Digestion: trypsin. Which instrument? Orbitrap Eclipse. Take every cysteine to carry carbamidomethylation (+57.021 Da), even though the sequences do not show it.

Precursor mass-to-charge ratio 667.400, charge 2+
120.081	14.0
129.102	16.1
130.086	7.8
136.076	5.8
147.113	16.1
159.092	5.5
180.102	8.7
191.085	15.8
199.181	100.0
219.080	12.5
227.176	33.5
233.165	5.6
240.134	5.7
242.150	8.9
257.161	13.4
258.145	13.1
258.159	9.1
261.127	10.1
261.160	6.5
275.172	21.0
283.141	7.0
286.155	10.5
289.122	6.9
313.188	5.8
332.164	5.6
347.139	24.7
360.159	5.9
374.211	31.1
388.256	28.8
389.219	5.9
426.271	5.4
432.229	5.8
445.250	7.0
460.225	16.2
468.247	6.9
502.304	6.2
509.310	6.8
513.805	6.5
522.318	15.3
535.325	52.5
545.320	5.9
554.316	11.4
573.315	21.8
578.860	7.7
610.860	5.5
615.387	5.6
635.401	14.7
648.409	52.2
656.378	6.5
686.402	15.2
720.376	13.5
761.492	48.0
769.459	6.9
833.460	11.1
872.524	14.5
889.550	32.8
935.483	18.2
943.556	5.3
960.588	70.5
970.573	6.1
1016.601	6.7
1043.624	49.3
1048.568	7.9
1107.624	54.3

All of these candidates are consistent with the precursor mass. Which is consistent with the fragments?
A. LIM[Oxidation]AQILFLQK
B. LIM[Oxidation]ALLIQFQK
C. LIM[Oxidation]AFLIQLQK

Candidate A.

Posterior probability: 0.99
Peak labels:
- a2, 199.181
- y8, 960.588
- y9, 1107.624
- y4, 535.325
- y5, 648.409
- y9-CH4SO, 1043.624
- y6, 761.492
- b2, 227.176
- y7, 889.550
- b3, 374.211
- y3, 388.256
- internal-M[Oxidation]AQ, 347.139
- y2, 275.172
- internal-IM[Oxidation]AQ, 460.225
- y1, 147.113
- y1-H2O, 129.102
- internal-M[Oxidation]A-CO, 191.085
- y9-CH4SO++, 522.318
- precursor-CH4SO++, 635.401
- y7-NH3, 872.524
- immonium F, 120.081
- y2-H2O, 257.161
- y2-NH3, 258.145
- internal-M[Oxidation]A, 219.080
- y9++, 554.316
- internal-IM[Oxidation], 261.127
- internal-QI, 242.150
- y1-NH3, 130.086
- y10-CH4SO++, 578.860
- b4, 445.250
- b5-CH4SO, 509.310
- internal-LF, 261.160
- internal-QILF, 502.304
- internal-FLQ, 389.219
- internal-AQI, 313.188
- internal-IM[Oxidation]A, 332.164
- internal-LF-CO, 233.165
- y10++, 610.860
- internal-AQIL, 426.271
- y8-NH3, 943.556